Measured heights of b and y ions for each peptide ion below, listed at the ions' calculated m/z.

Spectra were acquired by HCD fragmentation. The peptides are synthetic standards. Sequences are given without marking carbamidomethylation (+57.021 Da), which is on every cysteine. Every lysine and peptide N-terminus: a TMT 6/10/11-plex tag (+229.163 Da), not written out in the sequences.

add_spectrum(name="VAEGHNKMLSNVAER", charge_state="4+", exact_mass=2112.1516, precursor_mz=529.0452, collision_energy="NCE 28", mass_to_charge=np.array([175.119, 362.203, 375.199, 398.905, 419.224, 442.585, 474.267, 480.280, 509.290, 509.947, 528.954, 547.305, 580.327, 586.340, 588.310, 597.853, 604.006, 638.866, 647.021, 675.342, 695.887, 788.426, 919.467]), ab=np.array([6, 11, 6, 27, 7, 29, 4, 21, 7, 6, 100, 5, 8, 8, 6, 1, 2, 8, 4, 19, 19, 7, 4]), label=["y1", "b5++", "y3", "b7+++", "b6++", "b8+++", "y4", "b9+++", "b10+++", "y11+++", "y12+++", "b11+++", "b12+++", "b4", "y5", "b7++", "b13+++", "y9++", "b14+++", "y6", "y10++", "y7", "y8"])

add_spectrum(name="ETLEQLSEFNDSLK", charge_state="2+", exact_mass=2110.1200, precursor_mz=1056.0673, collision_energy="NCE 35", mass_to_charge=np.array([359.213, 376.276, 460.260, 489.360, 573.345, 576.392, 691.419, 702.387, 830.446, 943.530, 952.530, 1030.562, 1081.573, 1159.604, 1168.605, 1281.689, 1306.673, 1409.747, 1535.743, 1538.790]), ab=np.array([45, 100, 17, 7, 14, 38, 3, 24, 24, 14, 10, 7, 7, 17, 21, 14, 10, 7, 10, 7]), label=["b1", "y1", "b2", "y2", "b3", "y3", "y4", "b4", "b5", "b6", "y6", "b7", "y7", "b8", "y8", "y9", "b9", "y10", "b11", "y11"])

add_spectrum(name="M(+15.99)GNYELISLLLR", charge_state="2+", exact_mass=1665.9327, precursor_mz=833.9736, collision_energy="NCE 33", mass_to_charge=np.array([175.119, 288.203, 377.206, 401.287, 434.227, 514.371, 548.270, 601.403, 711.333, 714.487, 840.376, 953.460, 956.614, 1066.544, 1119.677, 1153.576, 1233.720, 1290.742, 1379.744, 1492.828]), ab=np.array([100, 10, 26, 9, 5, 10, 6, 16, 7, 8, 23, 15, 14, 11, 7, 3, 9, 31, 6, 4]), label=["y1", "y2", "b1", "y3", "b2", "y4", "b3", "y5", "b4", "y6", "b5", "b6", "y8", "b7", "y9", "b8", "y10", "y11", "b10", "b11"])

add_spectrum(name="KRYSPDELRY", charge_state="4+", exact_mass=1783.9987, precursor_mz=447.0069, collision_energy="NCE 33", mass_to_charge=np.array([182.081, 248.515, 302.869, 331.880, 338.182, 396.698, 402.573, 445.587, 451.266, 483.282, 580.309, 603.356, 667.877, 695.336, 792.389, 879.421]), ab=np.array([7, 8, 7, 14, 5, 11, 100, 52, 35, 14, 38, 8, 13, 19, 17, 6]), label=["y1", "b2+++", "b3+++", "b4+++", "y2", "y6++", "b6+++", "b7+++", "y3", "b8+++", "y4", "b6++", "b7++", "y5", "y6", "y7"])

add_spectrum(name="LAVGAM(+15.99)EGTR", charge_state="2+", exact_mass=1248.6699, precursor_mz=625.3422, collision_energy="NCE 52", mass_to_charge=np.array([175.119, 276.167, 333.188, 343.254, 414.291, 462.231, 513.360, 570.381, 641.418]), ab=np.array([100, 14, 51, 79, 82, 20, 23, 65, 30]), label=["y1", "y2", "y3", "b1", "b2", "y4", "b3", "b4", "b5"])